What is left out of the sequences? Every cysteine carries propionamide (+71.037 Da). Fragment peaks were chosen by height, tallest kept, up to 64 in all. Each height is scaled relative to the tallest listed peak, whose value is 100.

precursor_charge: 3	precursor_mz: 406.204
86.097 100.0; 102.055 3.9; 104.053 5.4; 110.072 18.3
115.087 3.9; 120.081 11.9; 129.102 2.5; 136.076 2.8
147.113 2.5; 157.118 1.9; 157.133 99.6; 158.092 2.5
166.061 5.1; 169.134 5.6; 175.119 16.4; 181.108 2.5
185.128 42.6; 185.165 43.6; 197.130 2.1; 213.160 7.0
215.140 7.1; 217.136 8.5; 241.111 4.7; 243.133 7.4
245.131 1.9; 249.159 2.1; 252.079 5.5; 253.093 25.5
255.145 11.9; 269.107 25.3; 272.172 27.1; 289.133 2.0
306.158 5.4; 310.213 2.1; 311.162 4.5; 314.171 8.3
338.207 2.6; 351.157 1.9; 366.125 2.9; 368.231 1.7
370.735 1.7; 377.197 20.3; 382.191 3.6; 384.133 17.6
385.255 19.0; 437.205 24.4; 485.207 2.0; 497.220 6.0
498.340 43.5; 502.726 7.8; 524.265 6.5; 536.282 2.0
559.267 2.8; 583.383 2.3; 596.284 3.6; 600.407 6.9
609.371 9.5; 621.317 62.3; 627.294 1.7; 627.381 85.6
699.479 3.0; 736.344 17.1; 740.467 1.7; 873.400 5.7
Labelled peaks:
m/z 175.119: y1
m/z 306.158: y2
m/z 377.197: y3
m/z 524.265: y4
m/z 621.317: y5
m/z 311.162: y5(2+)
m/z 736.344: y6
m/z 873.400: y7
m/z 437.205: y7(2+)
m/z 502.726: y8(2+)
m/z 559.267: y9(2+)
m/z 213.160: b2
m/z 596.284: b5
m/z 158.092: y1-NH3
m/z 289.133: y2-NH3
m/z 185.165: a2
m/z 217.136: internal IM-CO
m/z 241.111: internal MH-CO
m/z 245.131: internal IM
m/z 253.093: internal HD
m/z 269.107: internal MH
m/z 382.191: internal IMH
m/z 384.133: internal MHD
m/z 497.220: internal IMHD
m/z 86.097: immonium L/I
m/z 104.053: immonium M
m/z 110.072: immonium H
m/z 120.081: immonium F
Candidate peptides:
1) VIMHDPFAMR (0.99)
Monoisotopic mass: 1215.5893 Da
Share of listed intensity explained: 51%
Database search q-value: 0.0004
Order not shown by the fragments: none

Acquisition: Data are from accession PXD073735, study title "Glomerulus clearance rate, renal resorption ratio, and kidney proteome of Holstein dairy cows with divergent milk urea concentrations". Sample: Bos taurus. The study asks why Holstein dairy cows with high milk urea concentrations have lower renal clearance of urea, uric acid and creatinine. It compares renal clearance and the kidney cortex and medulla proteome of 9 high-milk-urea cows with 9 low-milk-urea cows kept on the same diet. Conditions of this sample: strain: German Holstein; material: kidney cortex and medulla; medium: total mixed ration, 15% crude protein. Digest: trypsin. Measurements were performed with Q Exactive HF as the instrument.